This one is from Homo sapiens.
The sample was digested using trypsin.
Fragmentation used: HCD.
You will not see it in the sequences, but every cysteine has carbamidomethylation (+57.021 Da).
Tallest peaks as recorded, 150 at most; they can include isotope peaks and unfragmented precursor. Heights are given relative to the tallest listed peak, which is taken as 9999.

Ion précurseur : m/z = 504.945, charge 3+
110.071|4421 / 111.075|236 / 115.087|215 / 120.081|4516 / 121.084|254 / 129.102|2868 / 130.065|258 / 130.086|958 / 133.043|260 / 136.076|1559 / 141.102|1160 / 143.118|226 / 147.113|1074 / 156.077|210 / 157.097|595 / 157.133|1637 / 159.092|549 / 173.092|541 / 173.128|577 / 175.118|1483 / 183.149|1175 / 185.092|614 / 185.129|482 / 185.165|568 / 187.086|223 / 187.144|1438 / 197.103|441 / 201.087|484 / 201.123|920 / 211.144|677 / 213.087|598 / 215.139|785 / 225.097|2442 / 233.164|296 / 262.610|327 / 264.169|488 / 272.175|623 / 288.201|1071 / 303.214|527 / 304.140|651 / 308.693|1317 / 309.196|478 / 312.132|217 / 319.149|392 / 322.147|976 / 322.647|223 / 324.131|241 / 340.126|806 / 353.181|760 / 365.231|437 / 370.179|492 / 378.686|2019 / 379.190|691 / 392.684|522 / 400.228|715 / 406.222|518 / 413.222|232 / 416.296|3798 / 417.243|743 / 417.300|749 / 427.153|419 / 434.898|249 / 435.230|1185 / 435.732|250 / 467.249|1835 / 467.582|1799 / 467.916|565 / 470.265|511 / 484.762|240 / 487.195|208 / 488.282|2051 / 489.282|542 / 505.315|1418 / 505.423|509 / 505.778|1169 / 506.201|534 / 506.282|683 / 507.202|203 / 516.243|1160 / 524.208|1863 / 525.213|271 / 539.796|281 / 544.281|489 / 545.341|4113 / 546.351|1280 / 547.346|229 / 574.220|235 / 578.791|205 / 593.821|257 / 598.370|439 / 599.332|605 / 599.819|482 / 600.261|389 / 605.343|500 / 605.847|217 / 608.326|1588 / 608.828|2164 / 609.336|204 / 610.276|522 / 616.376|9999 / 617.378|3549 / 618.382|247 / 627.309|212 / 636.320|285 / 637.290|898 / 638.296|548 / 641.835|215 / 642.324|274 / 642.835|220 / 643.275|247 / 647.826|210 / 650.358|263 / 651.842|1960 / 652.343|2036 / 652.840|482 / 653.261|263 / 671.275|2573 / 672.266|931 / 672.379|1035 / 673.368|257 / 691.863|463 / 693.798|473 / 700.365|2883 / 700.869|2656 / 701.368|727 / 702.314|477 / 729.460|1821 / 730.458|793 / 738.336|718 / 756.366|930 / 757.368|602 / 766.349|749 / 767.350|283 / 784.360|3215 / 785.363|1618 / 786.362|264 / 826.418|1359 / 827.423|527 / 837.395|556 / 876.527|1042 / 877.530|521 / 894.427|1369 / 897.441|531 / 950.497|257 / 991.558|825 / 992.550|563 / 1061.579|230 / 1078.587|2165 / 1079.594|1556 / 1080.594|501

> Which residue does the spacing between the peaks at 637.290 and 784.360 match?
The two peaks differ by 147.070; this matches phenylalanine (F), residue mass 147.068.

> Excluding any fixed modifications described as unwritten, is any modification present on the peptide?
No reportable modification.

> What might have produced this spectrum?
LPSHSDFLAELRK - 0.99

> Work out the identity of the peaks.
immonium H (110.071); immonium H 13C (111.075); immonium F (120.081); immonium F 13C (121.084); y(1)-H2O (129.102); y(1)-NH3 (130.086); y(1) (147.113); internal PS-CO (157.097); internal LA-CO (157.133); internal AE-CO (173.092); a(2) (183.149); internal PS (185.092); internal LA (185.129); internal SH-CO (197.103); internal AE (201.087); b(2) (211.144); internal SH (225.097); y(4)-H2O²⁺ (264.169); y(2) (303.214); y(5)²⁺ (308.693); y(5)²⁺ 13C (309.196); internal SHS (312.132); b(6)²⁺ (319.149); internal HSD (340.126); y(6)²⁺ (365.231); b(7)²⁺ (392.684); y(3) (416.296); y(3) 13C (417.300); internal SHSD (427.153); y(11)³⁺ (434.898); b(4) (435.230); y(12)³⁺ (467.249); y(12)³⁺ 13C (467.582); y(12)³⁺ 13C2 (467.916); internal HSDF (487.195); internal PSHSD (524.208); internal PSHSD 13C (525.213); y(9)²⁺ (539.796); y(4) (545.341); y(5)-H2O (598.370); y(10)-NH3²⁺ (599.819); y(10)²⁺ (608.326); y(10)²⁺ 13C (608.828); y(5) (616.376); y(5) 13C (617.378); y(5) 13C2 (618.382); b(6) (637.290); b(6) 13C (638.296); y(11)-H2O²⁺ (642.835); y(11)²⁺ (651.842); y(11)²⁺ 13C (652.343); y(11)²⁺ 13C2 (652.840); internal PSHSDF (671.275); y(12)-NH3²⁺ (691.863); y(12)²⁺ (700.365); y(12)²⁺ 13C (700.869); y(12)²⁺ 13C2 (701.368); y(6) (729.460); y(6) 13C (730.458); a(7) (756.366); a(7) 13C (757.368); b(7)-H2O (766.349); b(7)-H2O 13C (767.350); b(7) (784.360); b(7) 13C (785.363); b(7) 13C2 (786.362); y(7) (876.527); y(7) 13C (877.530); b(8) (897.441); y(8) (991.558); y(9) (1078.587); y(9) 13C (1079.594); y(9) 13C2 (1080.594)